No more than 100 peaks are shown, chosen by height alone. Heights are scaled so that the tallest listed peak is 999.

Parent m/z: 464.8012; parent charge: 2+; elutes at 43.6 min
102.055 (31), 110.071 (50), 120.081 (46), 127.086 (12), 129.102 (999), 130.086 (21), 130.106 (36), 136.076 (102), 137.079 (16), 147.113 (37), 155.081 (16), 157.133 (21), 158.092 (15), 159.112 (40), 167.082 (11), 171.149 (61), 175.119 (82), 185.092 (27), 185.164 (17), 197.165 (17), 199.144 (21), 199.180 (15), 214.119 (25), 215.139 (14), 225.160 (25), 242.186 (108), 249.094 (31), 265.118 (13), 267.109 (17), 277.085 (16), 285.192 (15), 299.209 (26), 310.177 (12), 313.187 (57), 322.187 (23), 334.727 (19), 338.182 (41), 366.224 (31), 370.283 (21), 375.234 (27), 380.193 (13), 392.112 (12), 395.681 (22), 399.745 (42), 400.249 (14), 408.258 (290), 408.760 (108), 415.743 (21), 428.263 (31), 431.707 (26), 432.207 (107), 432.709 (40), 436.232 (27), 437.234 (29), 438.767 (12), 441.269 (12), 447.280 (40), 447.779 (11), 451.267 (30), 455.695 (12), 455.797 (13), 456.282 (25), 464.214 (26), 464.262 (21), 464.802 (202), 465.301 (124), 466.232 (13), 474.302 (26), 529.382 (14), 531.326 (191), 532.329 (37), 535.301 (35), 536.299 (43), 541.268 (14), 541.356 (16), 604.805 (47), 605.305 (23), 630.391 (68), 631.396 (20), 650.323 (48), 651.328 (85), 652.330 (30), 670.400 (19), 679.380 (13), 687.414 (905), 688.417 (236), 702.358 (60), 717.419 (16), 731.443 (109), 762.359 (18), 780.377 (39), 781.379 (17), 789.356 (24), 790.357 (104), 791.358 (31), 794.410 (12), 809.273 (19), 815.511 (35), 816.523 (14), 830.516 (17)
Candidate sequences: {"LKGVGVLSR": 0.99}
Modifications: none
Elemental formula: C41H77N13O11
Calculated monoisotopic mass: 927.5866 Da
Mass error: +1.4 ppm
Matched intensity: 46%
Backbone bonds with an ion: 7 of 8
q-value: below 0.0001
Protein match: NADH-quinone oxidoreductase subunit C/D (nuoC, A0A139LF02)
Residues the ladder does not order: L7-S8
Fragment ions: y7 (687.414); y8^2 (408.258); y7 iso1 (688.417); p^2 (464.802); y5 (531.326); p^2 iso1 (465.301); b2 (242.186); y8^2 iso1 (408.760); y1 (175.119); y6 (630.391); internal-GVGV (313.187); y8-NH3^2 (399.745); y5 iso1 (532.329); y8 (815.511); y3 (375.234); y4 (474.302); b3 (299.209); internal-GVG (214.119); p-NH3^2 (456.282); b2-NH3 (225.160); y6 iso1 (631.396); internal-KGV (285.192); y1-NH3 (158.092); y8-NH3^2 iso1 (400.249); p-H2O^2 (455.797)
Probable co-eluting peptide: M(+15.99)EDVNFR (2+, m/z 463.71): b2 (277.085); y2 (322.187); b3 (392.112); y3 (436.232); y4 (535.301); y5 (650.323)

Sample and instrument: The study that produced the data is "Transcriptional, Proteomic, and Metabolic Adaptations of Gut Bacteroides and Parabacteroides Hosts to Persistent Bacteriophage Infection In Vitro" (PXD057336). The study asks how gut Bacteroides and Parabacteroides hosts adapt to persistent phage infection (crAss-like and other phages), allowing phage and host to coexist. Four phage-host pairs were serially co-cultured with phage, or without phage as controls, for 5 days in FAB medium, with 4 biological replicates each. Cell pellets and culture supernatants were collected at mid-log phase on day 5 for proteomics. Enzymatic digestion was performed using trypsin. The mass spectrometer used was Orbitrap Exploris 480, with HCD as the fragmentation method.